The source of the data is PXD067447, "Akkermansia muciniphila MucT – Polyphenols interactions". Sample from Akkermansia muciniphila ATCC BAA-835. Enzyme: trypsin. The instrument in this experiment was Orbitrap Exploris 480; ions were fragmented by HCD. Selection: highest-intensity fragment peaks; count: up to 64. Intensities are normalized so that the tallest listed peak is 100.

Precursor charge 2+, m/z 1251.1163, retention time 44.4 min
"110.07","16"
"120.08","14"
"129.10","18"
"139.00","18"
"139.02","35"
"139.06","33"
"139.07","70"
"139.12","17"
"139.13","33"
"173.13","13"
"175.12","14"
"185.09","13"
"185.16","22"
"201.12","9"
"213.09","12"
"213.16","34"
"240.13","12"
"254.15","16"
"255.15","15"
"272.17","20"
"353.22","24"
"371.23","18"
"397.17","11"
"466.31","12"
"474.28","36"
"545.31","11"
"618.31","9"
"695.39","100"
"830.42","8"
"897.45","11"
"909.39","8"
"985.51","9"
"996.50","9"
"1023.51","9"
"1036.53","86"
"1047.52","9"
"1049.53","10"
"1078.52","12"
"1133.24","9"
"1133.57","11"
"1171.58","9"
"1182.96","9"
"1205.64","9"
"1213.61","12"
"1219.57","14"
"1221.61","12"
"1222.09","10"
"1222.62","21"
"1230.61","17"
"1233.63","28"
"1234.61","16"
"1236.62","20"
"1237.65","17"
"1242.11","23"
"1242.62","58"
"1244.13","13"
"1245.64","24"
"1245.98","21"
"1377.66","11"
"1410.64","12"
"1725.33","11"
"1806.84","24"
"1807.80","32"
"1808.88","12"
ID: SLNDYSNRQWAGLVSDFYLPR (prob. 90%)
Calculated mass: 2500.2135 Da
Precursor mass error: +1.8 ppm
Explained intensity: 32%
Bond coverage: 8 of 20
Taxon: Akkermansia muciniphila
Measured neutral mass: 2500.218 Da
Order not fixed by the main ion series: S1-L2, N3-D4, Y5-W10, A11-L13, S15-D16, F17-L19
Ion assignments:
"110.07","16" <n/a>
"120.08","14" <Imm-F>
"129.10","18" <n/a>
"139.00","18" <n/a>
"139.02","35" <n/a>
"139.06","33" <n/a>
"139.07","70" <n/a>
"139.12","17" <n/a>
"139.13","33" <n/a>
"173.13","13" <a2>
"175.12","14" <y1>
"185.09","13" <n/a>
"185.16","22" <n/a>
"201.12","9" <b2>
"213.09","12" <n/a>
"213.16","34" <n/a>
"240.13","12" <n/a>
"254.15","16" <n/a>
"255.15","15" <y2-NH3>
"272.17","20" <y2>
"353.22","24" <n/a>
"371.23","18" <n/a>
"397.17","11" <n/a>
"466.31","12" <n/a>
"474.28","36" <n/a>
"545.31","11" <n/a>
"618.31","9" <n/a>
"695.39","100" <y5>
"830.42","8" <n/a>
"897.45","11" <y7>
"909.39","8" <n/a>
"985.51","9" <n/a>
"996.50","9" <y8>
"1023.51","9" <n/a>
"1036.53","86" <y17^2>
"1047.52","9" <n/a>
"1049.53","10" <n/a>
"1078.52","12" <n/a>
"1133.24","9" <n/a>
"1133.57","11" <n/a>
"1171.58","9" <n/a>
"1182.96","9" <n/a>
"1205.64","9" <n/a>
"1213.61","12" <n/a>
"1219.57","14" <n/a>
"1221.61","12" <n/a>
"1222.09","10" <n/a>
"1222.62","21" <n/a>
"1230.61","17" <n/a>
"1233.63","28" <n/a>
"1234.61","16" <n/a>
"1236.62","20" <n/a>
"1237.65","17" <y11>
"1242.11","23" <parent-H2O^2>
"1242.62","58" <parent-NH3^2>
"1244.13","13" <n/a>
"1245.64","24" <n/a>
"1245.98","21" <n/a>
"1377.66","11" <n/a>
"1410.64","12" <n/a>
"1725.33","11" <n/a>
"1806.84","24" <b16>
"1807.80","32" <n/a>
"1808.88","12" <n/a>